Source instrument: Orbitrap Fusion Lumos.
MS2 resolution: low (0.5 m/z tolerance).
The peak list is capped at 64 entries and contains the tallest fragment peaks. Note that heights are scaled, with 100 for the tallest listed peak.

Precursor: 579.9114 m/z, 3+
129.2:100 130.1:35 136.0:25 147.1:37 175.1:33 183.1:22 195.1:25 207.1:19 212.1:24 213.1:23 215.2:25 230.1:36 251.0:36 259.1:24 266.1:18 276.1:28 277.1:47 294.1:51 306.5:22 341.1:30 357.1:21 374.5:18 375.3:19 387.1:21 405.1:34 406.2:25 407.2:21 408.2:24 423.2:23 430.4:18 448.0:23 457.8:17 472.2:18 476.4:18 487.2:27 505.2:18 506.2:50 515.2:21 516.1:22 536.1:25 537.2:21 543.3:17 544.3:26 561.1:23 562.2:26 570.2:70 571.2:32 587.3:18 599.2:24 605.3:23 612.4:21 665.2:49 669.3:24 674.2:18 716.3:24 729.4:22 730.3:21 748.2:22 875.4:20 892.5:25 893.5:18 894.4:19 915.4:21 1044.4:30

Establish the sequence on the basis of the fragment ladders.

In neutral form, the 3+ precursor at m/z 579.9114 has a mass of 1736.712 Da.

y series, reading in from the C-terminus, initial value water plus a proton (19.018):
y1 147.1: +128.1 = K/Q
y2 294.1: +147.0 = tentatively F, or M(+15.99)
y3 423.2: +129.1 = E
y4 570.2: +147.0 = F
y5 669.3: +99.1 = V
From the last y ion to the whole peptide (MH+): 1068.4 = a gap (residues unknown)

The b series is read from the N-terminus and starts from a proton (1.007):
b2 276.1: +275.1 = a gap that could be F + K/Q, or K/Q + M(+15.99)
b3 405.1: +129.0 = E
b4 536.1: +131.0 = M
b5 665.2: +129.1 = E

Between the cleavages of b 665.2 and y 669.3, by the precursor mass: 404.2 = a gap (residues unknown)

Reading, N- to C-terminus: [275.1]EME[404.2]VFE[147.0](K/Q) (unresolved stretches are given as masses).

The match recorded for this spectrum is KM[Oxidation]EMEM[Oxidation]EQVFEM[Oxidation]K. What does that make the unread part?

KM[Oxidation] accounts for the 275.1 gap (calc. 275.130).
M[Oxidation]EQ accounts for the 404.2 gap (calc. 404.137).
M[Oxidation] accounts for the 147.0 gap (calc. 147.035).
The peptide's calculated mass is 1736.713 Da.

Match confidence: good, 95%
Fragment assignments: y1 +K 147.1 | y2 +M[Oxidation] 294.1 | y3 +E 423.2 | y3++ 212.1 | y4 +F 570.2 | y5 +V 669.3 | b2 +KM[Oxidation] 276.1 | b3 +E 405.1 | b4 +M 536.1 | b5 +E 665.2 | y1-H2O 129.2 | y2-NH3 277.1 | b2-NH3 259.1 | b3-H2O 387.1 | y4 isotope 571.2